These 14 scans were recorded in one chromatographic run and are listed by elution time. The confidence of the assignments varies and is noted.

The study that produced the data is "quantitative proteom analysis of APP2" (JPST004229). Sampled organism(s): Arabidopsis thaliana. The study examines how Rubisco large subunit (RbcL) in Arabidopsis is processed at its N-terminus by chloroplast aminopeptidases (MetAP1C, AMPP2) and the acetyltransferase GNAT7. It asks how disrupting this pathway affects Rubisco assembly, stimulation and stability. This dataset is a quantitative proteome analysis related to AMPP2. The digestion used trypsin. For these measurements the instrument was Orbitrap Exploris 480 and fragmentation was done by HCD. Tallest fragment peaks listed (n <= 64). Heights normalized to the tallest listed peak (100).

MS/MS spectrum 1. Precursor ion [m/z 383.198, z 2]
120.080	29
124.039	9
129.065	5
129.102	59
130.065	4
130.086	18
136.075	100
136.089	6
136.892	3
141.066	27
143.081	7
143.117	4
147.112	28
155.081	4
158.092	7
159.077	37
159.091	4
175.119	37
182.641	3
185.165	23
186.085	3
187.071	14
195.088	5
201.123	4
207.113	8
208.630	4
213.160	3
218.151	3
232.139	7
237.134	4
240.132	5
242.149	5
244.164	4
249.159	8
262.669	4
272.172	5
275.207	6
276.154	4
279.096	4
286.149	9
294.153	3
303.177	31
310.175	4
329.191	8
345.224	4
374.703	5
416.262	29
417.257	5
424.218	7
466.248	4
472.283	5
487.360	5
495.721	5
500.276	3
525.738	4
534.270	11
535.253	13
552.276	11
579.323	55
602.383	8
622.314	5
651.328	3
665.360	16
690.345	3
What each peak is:
175.119	y1
232.139	y2
303.177	y3
416.262	y4
579.323	y5
187.071	b2
158.092	y1-NH3
286.149	y3-NH3
159.077	a2
129.065	AG internal
242.149	LAG internal
279.096	DY internal
136.075	Imm-Y
Ranked matches:
1. ADYLAGR (confidence 0.98)
Modified residues: none
Theoretical neutral mass: 764.3817 Da
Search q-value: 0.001
Neutral mass: 764.381 Da

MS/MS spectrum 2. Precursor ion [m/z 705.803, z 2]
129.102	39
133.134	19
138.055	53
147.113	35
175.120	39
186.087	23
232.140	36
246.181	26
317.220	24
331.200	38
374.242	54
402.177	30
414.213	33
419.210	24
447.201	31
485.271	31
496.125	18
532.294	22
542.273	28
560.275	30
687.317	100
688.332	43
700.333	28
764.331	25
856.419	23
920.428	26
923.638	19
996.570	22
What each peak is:
175.120	y1
419.210	y3
764.331	y6
920.428	y8
186.087	b3
402.177	y3-NH3
700.333	y6-CH4SO
856.419	y8-CH4SO
Ranked matches:
1. GGAASM(+15.99)GVTDEPM(+15.99)R (confidence 0.90)
Modified residues: oxidation on M6 and oxidation on M13
Theoretical neutral mass: 1409.5915 Da
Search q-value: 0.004
Neutral mass: 1409.591 Da

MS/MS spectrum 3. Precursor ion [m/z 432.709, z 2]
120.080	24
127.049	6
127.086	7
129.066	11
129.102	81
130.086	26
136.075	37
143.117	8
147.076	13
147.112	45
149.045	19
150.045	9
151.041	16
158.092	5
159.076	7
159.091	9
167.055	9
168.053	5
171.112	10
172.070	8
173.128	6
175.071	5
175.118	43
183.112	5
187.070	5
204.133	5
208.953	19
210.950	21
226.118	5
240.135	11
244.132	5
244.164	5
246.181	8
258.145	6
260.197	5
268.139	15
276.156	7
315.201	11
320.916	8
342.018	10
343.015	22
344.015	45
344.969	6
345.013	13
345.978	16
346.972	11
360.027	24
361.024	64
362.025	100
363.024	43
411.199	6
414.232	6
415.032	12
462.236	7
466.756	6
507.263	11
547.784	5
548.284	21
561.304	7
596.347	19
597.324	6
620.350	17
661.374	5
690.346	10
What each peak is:
147.112	y1
276.156	y2
462.236	y3
561.304	y4
690.346	y5
175.071	b2
129.102	y1-H2O
130.086	y1-NH3
258.145	y2-H2O
147.076	a2
159.091	Imm-W
Ranked matches:
1. SSEVWEK (confidence 0.90)
Modified residues: none
Theoretical neutral mass: 863.4025 Da
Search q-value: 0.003
Neutral mass: 863.403 Da

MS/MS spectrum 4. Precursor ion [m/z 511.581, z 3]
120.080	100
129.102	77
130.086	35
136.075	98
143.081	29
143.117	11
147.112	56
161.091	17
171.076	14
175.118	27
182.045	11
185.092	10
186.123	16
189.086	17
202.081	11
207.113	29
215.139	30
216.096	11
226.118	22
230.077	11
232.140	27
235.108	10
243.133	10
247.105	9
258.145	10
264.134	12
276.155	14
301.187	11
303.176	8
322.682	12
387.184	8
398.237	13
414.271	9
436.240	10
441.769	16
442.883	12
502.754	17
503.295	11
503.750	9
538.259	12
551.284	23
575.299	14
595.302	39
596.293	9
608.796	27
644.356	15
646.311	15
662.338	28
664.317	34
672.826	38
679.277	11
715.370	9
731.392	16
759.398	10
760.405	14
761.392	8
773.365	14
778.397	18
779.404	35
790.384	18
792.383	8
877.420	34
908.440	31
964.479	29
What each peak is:
175.118	y1
503.295	y5
715.370	y7
436.240	y8++
551.284	y10++
608.796	y11++
672.826	y12++
189.086	b2
664.317	y12-NH3++
171.076	b2-H2O
161.091	a2
Ranked matches:
1. STQDTERPDLGSAR (confidence 0.99)
Modified residues: none
Theoretical neutral mass: 1531.7227 Da
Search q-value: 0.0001
Neutral mass: 1531.721 Da

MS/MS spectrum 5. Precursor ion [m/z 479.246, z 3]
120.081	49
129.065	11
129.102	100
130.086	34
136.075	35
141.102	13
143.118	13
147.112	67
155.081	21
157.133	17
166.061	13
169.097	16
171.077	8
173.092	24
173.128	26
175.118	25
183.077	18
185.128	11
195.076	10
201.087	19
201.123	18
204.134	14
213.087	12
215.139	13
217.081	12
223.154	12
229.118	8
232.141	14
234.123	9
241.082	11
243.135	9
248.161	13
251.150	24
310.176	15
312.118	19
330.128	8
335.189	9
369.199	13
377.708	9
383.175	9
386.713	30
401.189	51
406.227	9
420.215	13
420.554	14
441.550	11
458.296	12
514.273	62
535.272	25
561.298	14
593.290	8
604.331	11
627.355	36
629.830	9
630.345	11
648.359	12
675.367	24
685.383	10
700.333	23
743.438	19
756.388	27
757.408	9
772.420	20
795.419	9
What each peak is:
147.112	y1
248.161	y2
335.189	y3
406.227	y4
535.272	y5
648.359	y6
795.419	y7
593.290	y10++
441.550	y11+++
251.150	b2
129.102	y1-H2O
130.086	y1-NH3
630.345	y6-H2O
561.298	y10-CH4SO++
223.154	a2
120.081	Imm-F
Ranked matches:
1. LHM(+15.99)DKFIEASTK (confidence 0.99)
Modified residues: oxidation on M3
Theoretical neutral mass: 1434.7177 Da
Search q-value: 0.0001
Neutral mass: 1434.716 Da

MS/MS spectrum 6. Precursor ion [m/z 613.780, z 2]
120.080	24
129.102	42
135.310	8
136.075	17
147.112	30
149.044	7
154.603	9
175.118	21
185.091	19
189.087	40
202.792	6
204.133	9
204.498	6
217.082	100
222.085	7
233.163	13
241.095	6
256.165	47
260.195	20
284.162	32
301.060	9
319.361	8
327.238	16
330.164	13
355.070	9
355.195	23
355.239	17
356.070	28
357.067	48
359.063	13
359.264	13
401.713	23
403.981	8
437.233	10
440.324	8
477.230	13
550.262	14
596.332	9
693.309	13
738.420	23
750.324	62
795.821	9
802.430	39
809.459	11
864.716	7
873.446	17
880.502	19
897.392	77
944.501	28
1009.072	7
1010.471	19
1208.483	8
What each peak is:
147.112	y1
693.309	y7
897.392	y9
1010.471	y10
217.082	b2
330.164	b3
477.230	b4
750.324	b7
129.102	y1-H2O
189.087	a2
120.080	Imm-F
Ranked matches:
1. SEIFGSESGGEK (confidence 0.99)
Modified residues: none
Theoretical neutral mass: 1225.5463 Da
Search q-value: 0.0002
Neutral mass: 1225.545 Da

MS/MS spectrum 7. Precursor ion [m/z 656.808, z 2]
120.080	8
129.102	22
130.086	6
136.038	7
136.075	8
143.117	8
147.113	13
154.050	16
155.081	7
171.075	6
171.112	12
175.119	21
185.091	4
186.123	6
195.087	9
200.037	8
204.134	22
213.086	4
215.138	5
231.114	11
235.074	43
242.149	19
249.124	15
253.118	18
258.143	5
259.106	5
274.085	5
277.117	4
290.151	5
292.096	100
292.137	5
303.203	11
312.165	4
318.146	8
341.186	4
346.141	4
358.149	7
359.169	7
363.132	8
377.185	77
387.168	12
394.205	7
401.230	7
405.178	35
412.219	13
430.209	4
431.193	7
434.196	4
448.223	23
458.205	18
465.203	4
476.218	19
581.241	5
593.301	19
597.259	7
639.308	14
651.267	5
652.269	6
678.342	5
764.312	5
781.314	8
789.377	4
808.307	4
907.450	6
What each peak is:
147.113	y1
204.134	y2
303.203	y3
678.342	y6
907.450	y8
277.117	b2
129.102	y1-H2O
130.086	y1-NH3
186.123	y2-H2O
789.377	y7-NH3
259.106	b2-H2O
249.124	a2
120.080	Imm-F
Ranked matches:
1. EFETQM(+15.99)EVVGK (confidence 0.90)
Modified residues: oxidation on M6
Theoretical neutral mass: 1311.6017 Da
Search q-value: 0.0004
Neutral mass: 1311.601 Da

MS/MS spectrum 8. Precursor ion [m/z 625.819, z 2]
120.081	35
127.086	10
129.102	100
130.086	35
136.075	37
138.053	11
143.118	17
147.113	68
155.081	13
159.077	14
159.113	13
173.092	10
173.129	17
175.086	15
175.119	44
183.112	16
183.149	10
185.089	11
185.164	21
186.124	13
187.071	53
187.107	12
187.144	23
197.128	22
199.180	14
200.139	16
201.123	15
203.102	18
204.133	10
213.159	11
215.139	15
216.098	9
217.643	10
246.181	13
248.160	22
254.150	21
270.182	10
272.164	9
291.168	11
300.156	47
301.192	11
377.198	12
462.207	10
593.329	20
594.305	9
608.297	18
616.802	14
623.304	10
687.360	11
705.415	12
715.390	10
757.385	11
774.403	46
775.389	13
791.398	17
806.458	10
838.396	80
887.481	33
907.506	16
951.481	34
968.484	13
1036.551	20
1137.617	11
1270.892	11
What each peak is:
147.113	y1
248.160	y2
377.198	y3
623.304	y5
838.396	y7
951.481	y8
187.071	b2
300.156	b3
129.102	y1-H2O
130.086	y1-NH3
774.403	y7-CH4SO
887.481	y8-CH4SO
159.077	a2
Ranked matches:
1. EGIISQM(+15.99)VETK (confidence 0.99)
Modified residues: oxidation on M7
Theoretical neutral mass: 1249.6224 Da
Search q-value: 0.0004
Neutral mass: 1249.623 Da

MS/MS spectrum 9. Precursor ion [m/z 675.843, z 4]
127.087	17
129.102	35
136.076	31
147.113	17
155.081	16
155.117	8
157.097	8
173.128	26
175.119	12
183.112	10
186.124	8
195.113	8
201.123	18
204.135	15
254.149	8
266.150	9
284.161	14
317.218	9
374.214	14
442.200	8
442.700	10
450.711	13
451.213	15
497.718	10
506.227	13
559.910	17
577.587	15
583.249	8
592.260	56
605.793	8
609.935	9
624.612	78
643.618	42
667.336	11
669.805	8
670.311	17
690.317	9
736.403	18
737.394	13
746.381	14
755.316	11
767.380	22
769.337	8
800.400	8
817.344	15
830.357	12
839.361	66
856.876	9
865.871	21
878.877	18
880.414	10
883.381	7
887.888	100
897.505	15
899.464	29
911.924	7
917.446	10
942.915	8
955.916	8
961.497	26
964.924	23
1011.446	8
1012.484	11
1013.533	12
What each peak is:
147.113	y1
961.497	y9
767.380	y22+++
800.400	y23+++
201.123	b2
129.102	y1-H2O
746.381	y7-NH3
897.505	y9-CH4SO
605.793	y11-NH3++
183.112	b2-H2O
284.161	b3-H2O
173.128	a2
Ranked matches:
1. LSTVGATRPTETGTTHEPTGLDLAM(+15.99)K (confidence 0.60)
2. anything else (confidence 0.40)
Neutral mass: 2699.343 Da

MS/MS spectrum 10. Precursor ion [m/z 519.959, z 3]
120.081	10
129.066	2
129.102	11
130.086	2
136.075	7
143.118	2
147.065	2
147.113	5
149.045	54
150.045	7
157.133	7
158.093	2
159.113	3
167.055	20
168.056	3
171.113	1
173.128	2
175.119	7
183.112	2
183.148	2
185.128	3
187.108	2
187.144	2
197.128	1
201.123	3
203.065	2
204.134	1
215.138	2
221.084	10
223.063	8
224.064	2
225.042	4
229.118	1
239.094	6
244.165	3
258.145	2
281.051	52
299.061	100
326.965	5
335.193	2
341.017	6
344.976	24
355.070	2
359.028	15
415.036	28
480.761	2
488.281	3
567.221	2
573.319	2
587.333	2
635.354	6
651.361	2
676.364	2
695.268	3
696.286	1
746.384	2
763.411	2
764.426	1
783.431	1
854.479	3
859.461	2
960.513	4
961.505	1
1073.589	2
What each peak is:
175.119	y1
859.461	y7
960.513	y8
480.761	y8++
1073.589	y9
129.066	b2
158.093	y1-NH3
Ranked matches:
1. AGVSVAITDNKDVLR (confidence 0.90)
Modified residues: none
Theoretical neutral mass: 1556.8522 Da
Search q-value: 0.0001
Neutral mass: 1556.855 Da

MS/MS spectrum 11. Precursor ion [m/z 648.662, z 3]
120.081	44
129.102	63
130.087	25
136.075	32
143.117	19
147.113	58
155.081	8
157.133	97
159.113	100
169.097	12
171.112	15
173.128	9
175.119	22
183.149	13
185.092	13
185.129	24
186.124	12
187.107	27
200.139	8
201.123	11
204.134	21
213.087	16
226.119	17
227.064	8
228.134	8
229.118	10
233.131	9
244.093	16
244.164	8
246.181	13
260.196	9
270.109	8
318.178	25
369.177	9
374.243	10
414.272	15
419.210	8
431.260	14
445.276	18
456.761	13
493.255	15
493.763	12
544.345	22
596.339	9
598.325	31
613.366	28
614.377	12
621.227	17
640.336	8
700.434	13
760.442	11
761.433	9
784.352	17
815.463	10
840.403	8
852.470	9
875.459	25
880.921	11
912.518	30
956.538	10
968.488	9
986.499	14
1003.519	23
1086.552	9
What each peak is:
147.113	y1
204.134	y2
318.178	y3
431.260	y4
544.345	y5
700.434	y7
815.463	y8
912.518	y9
456.761	y9++
185.129	b2
129.102	y1-H2O
130.087	y1-NH3
186.124	y2-H2O
187.107	y2-NH3
157.133	a2
270.109	PDG internal
369.177	PDGV internal
Ranked matches:
1. ALDDGKDLGM(+15.99)PDGVLINGK (confidence 0.99)
Modified residues: oxidation on M10
Theoretical neutral mass: 1942.9670 Da
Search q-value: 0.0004
Neutral mass: 1942.964 Da

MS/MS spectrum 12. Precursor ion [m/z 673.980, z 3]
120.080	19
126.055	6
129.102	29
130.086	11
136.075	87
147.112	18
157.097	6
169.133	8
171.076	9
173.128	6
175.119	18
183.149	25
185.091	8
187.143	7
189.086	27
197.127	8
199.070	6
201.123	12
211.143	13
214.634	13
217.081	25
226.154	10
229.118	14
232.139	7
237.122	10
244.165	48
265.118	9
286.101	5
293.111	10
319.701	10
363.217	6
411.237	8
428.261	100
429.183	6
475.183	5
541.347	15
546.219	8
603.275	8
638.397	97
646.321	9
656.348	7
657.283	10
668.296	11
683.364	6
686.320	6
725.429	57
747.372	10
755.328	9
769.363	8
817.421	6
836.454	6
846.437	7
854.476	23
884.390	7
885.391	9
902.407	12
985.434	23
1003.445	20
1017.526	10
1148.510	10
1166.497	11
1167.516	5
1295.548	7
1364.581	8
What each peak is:
147.112	y1
244.165	y2
747.372	y7
846.437	y8
229.118	b2
657.283	b6
885.391	b8
129.102	y1-H2O
130.086	y1-NH3
226.154	y2-H2O
201.123	a2
Ranked matches:
1. VENQDAIDAAM(+15.99)VGM(+15.99)LADPK (confidence 0.90)
Modified residues: oxidation on M11 and oxidation on M14
Theoretical neutral mass: 2018.9289 Da
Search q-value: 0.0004
Neutral mass: 2018.918 Da
Another precursor seems to contribute: SESINHSFTYESPLPVGR/3 at m/z 674.00, with y1 175.119, b2 217.081, y2 232.139, y4 428.261, y5 541.347, y6 638.397, b6 668.296, y7 725.429, b7 755.328, y8 854.476, b9 1003.445, b11 1295.548

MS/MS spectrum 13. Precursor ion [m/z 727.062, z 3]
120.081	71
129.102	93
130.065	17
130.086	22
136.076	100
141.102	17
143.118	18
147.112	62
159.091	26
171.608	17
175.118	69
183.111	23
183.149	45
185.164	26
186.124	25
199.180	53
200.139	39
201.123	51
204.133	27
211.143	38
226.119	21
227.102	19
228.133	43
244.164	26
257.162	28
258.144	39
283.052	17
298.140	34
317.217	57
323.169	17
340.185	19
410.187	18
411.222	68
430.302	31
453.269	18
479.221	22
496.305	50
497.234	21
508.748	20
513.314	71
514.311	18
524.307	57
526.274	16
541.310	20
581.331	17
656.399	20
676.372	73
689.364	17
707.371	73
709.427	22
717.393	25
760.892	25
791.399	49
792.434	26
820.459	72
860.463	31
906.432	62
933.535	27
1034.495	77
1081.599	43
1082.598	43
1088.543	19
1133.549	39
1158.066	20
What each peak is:
175.118	y1
513.314	y4
257.162	y4++
676.372	y5
791.399	y6
906.432	y7
1034.495	y8
1133.549	y9
689.364	y19+++
820.459	b9
933.535	b10
508.748	y8-H2O++
199.180	a2
226.119	GPA internal
323.169	PGPA internal
497.234	PGPASS internal
136.076	Imm-Y
Ranked matches:
1. LLPGPASSPLLVQDDYPQIR (confidence 0.90)
Modified residues: none
Theoretical neutral mass: 2178.1685 Da
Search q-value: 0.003
Neutral mass: 2178.164 Da

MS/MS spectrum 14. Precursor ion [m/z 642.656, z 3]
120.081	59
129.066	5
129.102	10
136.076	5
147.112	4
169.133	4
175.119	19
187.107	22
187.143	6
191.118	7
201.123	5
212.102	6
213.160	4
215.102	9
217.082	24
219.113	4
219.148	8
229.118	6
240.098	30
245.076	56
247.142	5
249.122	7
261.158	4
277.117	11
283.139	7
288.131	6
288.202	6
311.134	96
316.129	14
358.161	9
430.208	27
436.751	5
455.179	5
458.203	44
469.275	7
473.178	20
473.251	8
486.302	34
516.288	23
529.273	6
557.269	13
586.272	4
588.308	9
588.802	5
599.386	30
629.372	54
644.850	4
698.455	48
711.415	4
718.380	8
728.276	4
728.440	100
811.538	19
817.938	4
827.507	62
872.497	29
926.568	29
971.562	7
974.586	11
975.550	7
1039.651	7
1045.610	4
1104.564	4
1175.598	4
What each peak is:
175.119	y1
473.251	y4
1104.564	y10
1175.598	y11
588.308	y11++
644.850	y12++
718.380	y13++
215.102	b2
187.107	a2
120.081	Imm-F
Ranked matches:
1. DVFEFLAESSSLKPNSR (confidence 0.90)
Modified residues: none
Theoretical neutral mass: 1924.9531 Da
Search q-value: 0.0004
Neutral mass: 1924.946 Da
Another precursor seems to contribute: DELDIVIPTIR/2 at m/z 642.36, with b2 245.076, y2 288.202, b3 358.161, y4 486.302, b5 586.272, y5 599.386, y6 698.455, y7 811.538, y8 926.568, y9 1039.651